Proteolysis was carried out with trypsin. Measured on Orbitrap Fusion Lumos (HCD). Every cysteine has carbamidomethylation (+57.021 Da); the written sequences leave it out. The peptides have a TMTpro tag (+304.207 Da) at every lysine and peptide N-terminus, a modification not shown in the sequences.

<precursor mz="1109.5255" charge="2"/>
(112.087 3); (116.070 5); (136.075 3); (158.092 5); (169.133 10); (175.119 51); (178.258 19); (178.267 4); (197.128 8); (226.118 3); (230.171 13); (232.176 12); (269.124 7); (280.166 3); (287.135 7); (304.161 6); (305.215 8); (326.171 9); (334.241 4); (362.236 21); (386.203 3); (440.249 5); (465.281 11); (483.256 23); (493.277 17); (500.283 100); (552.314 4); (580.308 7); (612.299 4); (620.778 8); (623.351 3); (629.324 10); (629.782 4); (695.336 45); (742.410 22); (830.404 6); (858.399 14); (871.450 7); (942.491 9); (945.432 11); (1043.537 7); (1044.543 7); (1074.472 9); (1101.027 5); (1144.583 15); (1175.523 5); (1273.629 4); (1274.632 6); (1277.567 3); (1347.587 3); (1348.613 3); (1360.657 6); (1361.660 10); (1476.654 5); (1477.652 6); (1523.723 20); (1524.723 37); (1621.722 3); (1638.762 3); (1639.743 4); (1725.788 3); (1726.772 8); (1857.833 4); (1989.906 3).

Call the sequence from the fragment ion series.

The neutral mass of the precursor (m/z 1109.5255, 2+) is 2217.036 Da.

The y ladder begins at 19.018 (water plus a proton) and is read from the C-terminus:
y1 175.119: +156.101 = R
y2 304.161: +129.042 = E
y4 500.283: +196.122 = possibly P + V (order not shown)
y5 629.324: +129.041 = E
y6 742.410: +113.086 = L/I
y7 871.450: +129.040 = E
y8 942.491: +71.041 = A
y9 1043.537: +101.046 = T
y10 1144.583: +101.046 = T
y11 1273.629: +129.046 = E
y12 1360.657: +87.028 = S
y13 1523.723: +163.066 = Y
y14 1638.762: +115.039 = D
y15 1725.788: +87.026 = S
Spacing between the final y ion and MH+: 492.26 = possibly G + M, after taking off the terminal +304.21 (order not shown)

The b ladder begins at 1.007 (a proton) and is read from the N-terminus:
b1 362.236: +361.229 = G with the terminal +304.21
b2 493.277: +131.041 = M
b3 580.308: +87.031 = S
b4 695.336: +115.028 = D
b5 858.399: +163.063 = Y
b6 945.432: +87.033 = S
b7 1074.472: +129.040 = E
b8 1175.523: +101.051 = T
b? 1476.654: +301.131 = residues not identified by this step

What the steps support is GMSDYSETTAELE<196.122>ER; they leave the rest open. L stands for leucine or isoleucine, which have the same mass.

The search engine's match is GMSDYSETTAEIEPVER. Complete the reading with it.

196.122 = PV (calculated 196.121)
Total: 2217.043 Da calculated, 2217.036 Da from the precursor.

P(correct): 0.99
Annotation: 500.28 -> y_4; 175.12 -> y_1; 695.34 -> b_4; 483.26 -> y_4-NH3; 742.41 -> y_6; 362.24 -> b_1; 1523.72 -> y_13; 493.28 -> b_2; 1144.58 -> y_10; 858.40 -> b_5; 465.28 -> a_2; 945.43 -> b_6; 629.32 -> y_5; 1361.66 -> y_12 isotope; 169.13 -> internal PV-CO; 1074.47 -> b_7; 326.17 -> internal EPV; 942.49 -> y_8; 197.13 -> internal PV; 305.22 -> whole tag; 287.14 -> y_2-NH3; 1044.54 -> y_9 isotope; 1043.54 -> y_9; 580.31 -> b_3; 871.45 -> y_7; 1360.66 -> y_12; 1274.63 -> y_11 isotope; 830.40 -> a_5; 304.16 -> y_2; 1477.65 -> b_11 isotope; 1175.52 -> b_8; 1476.65 -> b_11; 158.09 -> y_1-NH3; 334.24 -> a_1; 552.31 -> a_3; 1273.63 -> y_11; 612.30 -> y_5-NH3; 386.20 -> y_3-NH3; 1621.72 -> y_14-NH3; 1638.76 -> y_14; 1725.79 -> y_15; 112.09 -> imm(R-NH3); 136.08 -> imm(Y)